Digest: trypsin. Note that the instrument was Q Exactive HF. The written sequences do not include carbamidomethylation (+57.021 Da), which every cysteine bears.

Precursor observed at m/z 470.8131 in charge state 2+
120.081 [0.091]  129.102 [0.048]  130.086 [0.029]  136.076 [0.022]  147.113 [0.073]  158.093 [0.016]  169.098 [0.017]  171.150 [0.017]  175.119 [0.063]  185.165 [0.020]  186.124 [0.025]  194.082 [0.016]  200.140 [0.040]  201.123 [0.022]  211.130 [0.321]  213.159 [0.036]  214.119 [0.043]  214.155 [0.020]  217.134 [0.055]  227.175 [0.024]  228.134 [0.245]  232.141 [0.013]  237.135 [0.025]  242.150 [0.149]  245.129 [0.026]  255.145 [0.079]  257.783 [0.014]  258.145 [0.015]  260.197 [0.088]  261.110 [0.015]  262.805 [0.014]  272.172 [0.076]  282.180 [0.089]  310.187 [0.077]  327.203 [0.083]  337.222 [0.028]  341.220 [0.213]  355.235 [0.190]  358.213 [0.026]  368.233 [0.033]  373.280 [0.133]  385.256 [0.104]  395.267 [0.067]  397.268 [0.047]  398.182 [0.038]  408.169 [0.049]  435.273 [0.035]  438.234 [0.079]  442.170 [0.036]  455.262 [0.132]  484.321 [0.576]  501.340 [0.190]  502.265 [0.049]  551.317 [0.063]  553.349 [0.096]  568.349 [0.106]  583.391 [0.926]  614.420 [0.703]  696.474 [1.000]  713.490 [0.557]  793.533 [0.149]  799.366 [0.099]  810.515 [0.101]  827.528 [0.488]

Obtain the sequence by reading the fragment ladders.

Precursor m/z 470.8131, charge 2+, neutral mass 939.612 Da.

Take water plus a proton (19.018) as the start and read the y series from the C-terminus:
y1 147.113: +128.095 = K
y2 260.197: +113.084 = L/I
y3 373.280: +113.083 = L/I
y4 501.340: +128.060 = Q
y5 614.420: +113.080 = L/I
y6 713.490: +99.070 = V
y7 827.528: +114.038 = N
Subtract the last y ion from the whole peptide (MH+): 113.09 = L/I

b series, reading in from the N-terminus, initial value a proton (1.007):
b2 228.134: +227.127 = maybe A + R, or L/I + N, or Q + V; order not shown
b3 327.203: +99.069 = V
b5 568.349: +241.146 = maybe L/I + Q; order not shown
MH+ less water exceeds the last b ion by 354.26, corresponding to a stretch that the mass alone does not identify

The peptide LNVLQIIK is the match, with a theoretical mass of 939.612 Da. The masses do not tell L from I, so that choice is not read from the ladders.

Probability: 99%
Fragment annotation:
| m/z | ion |
|---|---|
| 147.113 | y1 |
| 260.197 | y2 |
| 373.280 | y3 |
| 501.340 | y4 |
| 614.420 | y5 |
| 713.490 | y6 |
| 827.528 | y7 |
| 228.134 | b2 |
| 327.203 | b3 |
| 568.349 | b5 |
| 129.102 | y1-H2O |
| 130.086 | y1-NH3 |
| 810.515 | y7-NH3 |
| 551.317 | b5-NH3 |
| 200.140 | a2 |
| 185.165 | int. VL-CO |
| 186.124 | int. NV-CO |
| 213.159 | int. VL |
| 214.119 | int. NV |
| 214.155 | int. LQ-CO |
| 227.175 | int. II |
| 242.150 | int. LQ |
| 341.220 | int. VLQ |
| 355.235 | int. LQI |
| 455.262 | int. NVLQ |
Likely co-fragmented peptide: FPLVVLPR, charge 2, m/z 470.80; its peaks: y1 175.119, b2 245.129, y2 272.172, b3 358.213, y3 385.256, y4 484.321, y5 583.391, y6 696.474, y7 793.533